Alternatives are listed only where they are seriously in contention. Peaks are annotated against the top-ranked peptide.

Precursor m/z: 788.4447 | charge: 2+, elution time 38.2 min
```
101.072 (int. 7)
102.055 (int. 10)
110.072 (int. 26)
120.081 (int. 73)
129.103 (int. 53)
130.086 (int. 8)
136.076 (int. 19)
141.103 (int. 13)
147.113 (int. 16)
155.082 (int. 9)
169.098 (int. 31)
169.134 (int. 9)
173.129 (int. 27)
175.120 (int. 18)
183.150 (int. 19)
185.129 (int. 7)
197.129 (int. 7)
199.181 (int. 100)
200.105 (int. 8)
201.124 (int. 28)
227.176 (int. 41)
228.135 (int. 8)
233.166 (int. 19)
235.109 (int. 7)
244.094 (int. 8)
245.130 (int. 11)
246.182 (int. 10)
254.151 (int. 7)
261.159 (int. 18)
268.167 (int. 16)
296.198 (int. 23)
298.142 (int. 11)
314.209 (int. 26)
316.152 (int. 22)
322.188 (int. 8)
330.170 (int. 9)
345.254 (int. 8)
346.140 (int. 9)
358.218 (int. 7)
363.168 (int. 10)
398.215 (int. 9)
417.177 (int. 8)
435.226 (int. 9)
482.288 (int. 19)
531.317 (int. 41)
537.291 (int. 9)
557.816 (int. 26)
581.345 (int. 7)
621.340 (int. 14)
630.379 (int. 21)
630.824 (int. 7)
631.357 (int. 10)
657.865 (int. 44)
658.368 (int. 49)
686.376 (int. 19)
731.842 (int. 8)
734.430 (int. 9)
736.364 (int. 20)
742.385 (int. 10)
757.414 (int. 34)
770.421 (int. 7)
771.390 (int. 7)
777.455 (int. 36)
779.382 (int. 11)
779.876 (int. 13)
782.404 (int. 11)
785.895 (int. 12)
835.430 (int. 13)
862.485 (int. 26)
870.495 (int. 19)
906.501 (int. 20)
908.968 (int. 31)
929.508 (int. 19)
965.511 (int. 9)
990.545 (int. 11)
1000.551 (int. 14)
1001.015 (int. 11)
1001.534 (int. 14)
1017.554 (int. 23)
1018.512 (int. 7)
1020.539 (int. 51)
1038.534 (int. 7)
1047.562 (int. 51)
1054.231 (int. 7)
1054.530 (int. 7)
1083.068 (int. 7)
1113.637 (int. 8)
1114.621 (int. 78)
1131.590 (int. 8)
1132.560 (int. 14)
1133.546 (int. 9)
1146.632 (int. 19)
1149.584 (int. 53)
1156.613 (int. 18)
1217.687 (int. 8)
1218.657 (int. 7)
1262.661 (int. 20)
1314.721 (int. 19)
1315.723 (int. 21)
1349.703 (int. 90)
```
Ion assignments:
- y1+ +K, 147.113
- y2+ +V, 246.182
- y3+ +V, 345.254
- y5+ +GE, 531.317
- y7+ +FV, 777.455
- y8+ +E, 906.501
- y9+ +N, 1020.539
- y10+ +E, 1149.584
- y11+ +L, 1262.661
- y12+ +S, 1349.703
- b2+ +LI, 227.176
- b3+ +S, 314.209
- y1-H2O+, 129.103
- y1-NH3+, 130.086
- y10-NH3+, 1132.560
- b3-H2O+, 296.198
- b7-NH3+, 782.404
- a2+, 199.181
- internal SLE, 330.170
- Imm-E, 102.055
- Imm-F, 120.081
Plausible peptides:
- LISLENEFVGEVVK 99%
Intensity explained: 36%
Backbone bonds with an ion: 10 of 13
Residues whose order the peaks leave open: F8-V9, G10-E11

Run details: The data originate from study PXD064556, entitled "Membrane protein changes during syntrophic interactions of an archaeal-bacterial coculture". Species in the dataset: Nitratidesulfovibrio vulgaris str. Hildenborough and Methanococcus maripaludis S2. The proteins were cleaved with trypsin. Instrument: Orbitrap Exploris 480, HCD.